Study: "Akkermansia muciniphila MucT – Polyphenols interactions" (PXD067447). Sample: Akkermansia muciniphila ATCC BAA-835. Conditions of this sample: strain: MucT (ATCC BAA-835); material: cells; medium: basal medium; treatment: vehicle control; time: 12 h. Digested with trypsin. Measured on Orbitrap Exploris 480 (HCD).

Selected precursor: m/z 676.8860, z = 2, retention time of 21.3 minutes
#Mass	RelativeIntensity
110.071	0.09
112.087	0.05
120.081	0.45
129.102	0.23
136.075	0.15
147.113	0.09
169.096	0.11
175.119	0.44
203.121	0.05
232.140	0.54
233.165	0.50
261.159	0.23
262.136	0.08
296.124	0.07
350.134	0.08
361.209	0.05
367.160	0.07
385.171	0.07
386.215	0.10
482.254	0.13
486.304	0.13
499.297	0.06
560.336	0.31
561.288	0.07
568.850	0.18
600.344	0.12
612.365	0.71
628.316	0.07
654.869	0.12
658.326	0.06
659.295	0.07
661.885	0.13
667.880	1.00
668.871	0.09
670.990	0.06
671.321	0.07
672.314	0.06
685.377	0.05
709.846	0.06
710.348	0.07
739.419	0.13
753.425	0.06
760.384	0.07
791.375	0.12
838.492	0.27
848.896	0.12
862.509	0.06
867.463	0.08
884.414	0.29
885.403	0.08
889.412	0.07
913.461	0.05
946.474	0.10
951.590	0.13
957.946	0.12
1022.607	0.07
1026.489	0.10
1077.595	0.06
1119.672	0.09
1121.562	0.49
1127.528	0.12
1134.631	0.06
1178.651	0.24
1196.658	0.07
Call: ESPAIVRNPLTR, probability 0.99
Bonds covered: 7 of 11 | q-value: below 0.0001 | Source protein: exo-alpha-sialidase (Amuc_1547, B2ULI1) | Protein positions: 91-102 | Species: Akkermansia muciniphila | Observed mass: 1351.757 Da | Order taken from the database: P3-A4, I5-R7, P9-L10
Interpreted peaks: Imm-R-17 112.087, int(PA) 169.096, y(1) 175.119, b(3)-18 296.124, b(4)-18 367.160, b(4) 385.171, y(4) 486.304, y(10)-17(2+) 560.336, y(10)(2+) 568.850, y(5) 600.344, y(11)(2+) 612.365, precursor-18(2+) 667.880, y(6)-17 739.419, b(7) 753.425, y(7)-17 838.492, b(8) 867.463, y(9)-17 1022.607, b(10) 1077.595, y(10)-17 1119.672, b(11) 1178.651